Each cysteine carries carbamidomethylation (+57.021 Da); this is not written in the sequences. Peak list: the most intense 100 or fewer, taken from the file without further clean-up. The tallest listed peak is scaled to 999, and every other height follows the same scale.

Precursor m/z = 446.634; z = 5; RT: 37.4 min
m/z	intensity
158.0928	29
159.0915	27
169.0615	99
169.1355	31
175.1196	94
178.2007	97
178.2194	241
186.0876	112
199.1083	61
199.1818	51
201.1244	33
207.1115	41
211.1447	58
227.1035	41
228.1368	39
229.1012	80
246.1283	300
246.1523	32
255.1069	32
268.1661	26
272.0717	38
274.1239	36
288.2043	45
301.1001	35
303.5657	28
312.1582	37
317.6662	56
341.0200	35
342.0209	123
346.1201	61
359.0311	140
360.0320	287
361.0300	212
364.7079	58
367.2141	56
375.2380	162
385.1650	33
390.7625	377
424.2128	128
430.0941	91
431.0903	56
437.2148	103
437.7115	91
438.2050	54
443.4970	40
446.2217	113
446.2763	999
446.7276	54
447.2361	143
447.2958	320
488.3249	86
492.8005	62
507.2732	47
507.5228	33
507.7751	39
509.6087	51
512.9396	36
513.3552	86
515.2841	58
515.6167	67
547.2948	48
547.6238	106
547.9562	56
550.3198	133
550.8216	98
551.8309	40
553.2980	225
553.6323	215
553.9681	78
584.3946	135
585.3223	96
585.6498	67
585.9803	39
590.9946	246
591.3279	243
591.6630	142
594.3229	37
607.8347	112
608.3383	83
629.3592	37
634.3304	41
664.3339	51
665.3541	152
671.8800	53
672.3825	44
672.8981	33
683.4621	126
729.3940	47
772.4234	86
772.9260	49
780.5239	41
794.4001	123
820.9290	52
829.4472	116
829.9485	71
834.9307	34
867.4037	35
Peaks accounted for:
mz,ion
175.1196,y1 +R
288.2043,y2 +L
375.2380,y3 +S
488.3249,y4 +L
492.8005,y8 2+
550.3198,y9 2+ +D
367.2141,y9 3+
607.8347,y10 2+ +D
671.8800,y11 2+ +K
772.4234,y13 2+ +SN
515.2841,y13 3+
829.4472,y14 2+ +N
553.2980,y14 3+
590.9946,y15 3+ +I
186.0876,b2 +GQ
346.1201,b3 +C
820.9290,y14-NH3 2+
169.0615,b2-NH3
158.0928,a2
515.6167,y13 3+ iso1
550.8216,y9 2+ iso1
553.6323,y14 3+ iso1
553.9681,y14 3+ iso2
591.3279,y15 3+ iso1
591.6630,y15 3+ iso2
608.3383,y10 2+ iso1
672.3825,y11 2+ iso1
772.9260,y13 2+ iso1
829.9485,y14 2+ iso1
Leading candidate: GQCIINSNKDDRPKDLSLR, 99%
PTMs: only the fixed ones
Formula: C91H157N31O32S
Calculated mass: 2228.1332 Da
Backbone bonds with an ion: 13 of 18

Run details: Source species: Macaca mulatta. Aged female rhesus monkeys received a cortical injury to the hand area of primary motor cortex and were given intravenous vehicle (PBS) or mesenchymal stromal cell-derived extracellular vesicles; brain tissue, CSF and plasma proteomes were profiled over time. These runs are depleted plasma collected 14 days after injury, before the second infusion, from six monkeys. Experimental condition: material: depleted plasma; health: cortical injury of primary motor cortex; time: 14 days after injury (before second infusion). Proteins were subjected to digestion with trypsin. For these measurements the instrument was Orbitrap Fusion Lumos and fragmentation was done by HCD.